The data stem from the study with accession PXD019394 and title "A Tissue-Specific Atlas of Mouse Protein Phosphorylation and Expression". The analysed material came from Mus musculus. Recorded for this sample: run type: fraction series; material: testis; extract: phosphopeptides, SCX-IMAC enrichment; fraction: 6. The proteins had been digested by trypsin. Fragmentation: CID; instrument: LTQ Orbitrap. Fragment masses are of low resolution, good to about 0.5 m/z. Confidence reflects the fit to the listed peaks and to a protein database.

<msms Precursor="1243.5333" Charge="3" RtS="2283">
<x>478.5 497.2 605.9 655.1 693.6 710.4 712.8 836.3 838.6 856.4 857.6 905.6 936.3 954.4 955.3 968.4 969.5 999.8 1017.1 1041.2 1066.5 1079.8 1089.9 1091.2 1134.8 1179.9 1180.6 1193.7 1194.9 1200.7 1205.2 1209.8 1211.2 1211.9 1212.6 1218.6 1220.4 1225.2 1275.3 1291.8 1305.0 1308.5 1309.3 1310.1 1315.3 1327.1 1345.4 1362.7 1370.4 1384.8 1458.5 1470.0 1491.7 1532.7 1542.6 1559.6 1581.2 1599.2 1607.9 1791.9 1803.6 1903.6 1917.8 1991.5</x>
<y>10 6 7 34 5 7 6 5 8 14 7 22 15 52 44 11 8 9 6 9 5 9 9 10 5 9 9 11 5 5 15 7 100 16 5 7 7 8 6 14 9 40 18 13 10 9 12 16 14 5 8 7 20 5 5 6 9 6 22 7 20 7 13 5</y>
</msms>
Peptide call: EGTNLSQESMSEEQPTATASENVPEQPPDS[+79.9663]PPHK (0.90)
Mods: phosphorylation on S30
Elemental formula: C150H235N42O65PS
Precursor mass error: -1.4 ppm
Share of listed intensity explained: 32%
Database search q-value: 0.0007
Organism: Mus musculus
Order not shown by the fragments: G2-L5, S6-E12, E13-Q14, P15-V23, P24-Q26, P27-D29, P31-K34
Identified fragments:
478.5,y4+
954.4,y8+
1308.5,y11+ +PEQ
1089.9,y20++
1218.6,y22++ +EQ
1607.9,y29++
1200.7,y33+++
1542.6,b29++
856.4,y8-H3PO4+
936.3,y8-H2O+
605.9,y11-H3PO4++
1041.2,y20-H3PO4++
497.2,b5-H2O+
1532.7,b14-H2O+
1315.3,b25-H2O++
655.1,y11++ or y18-H2O+++
1309.3,y11+ iso1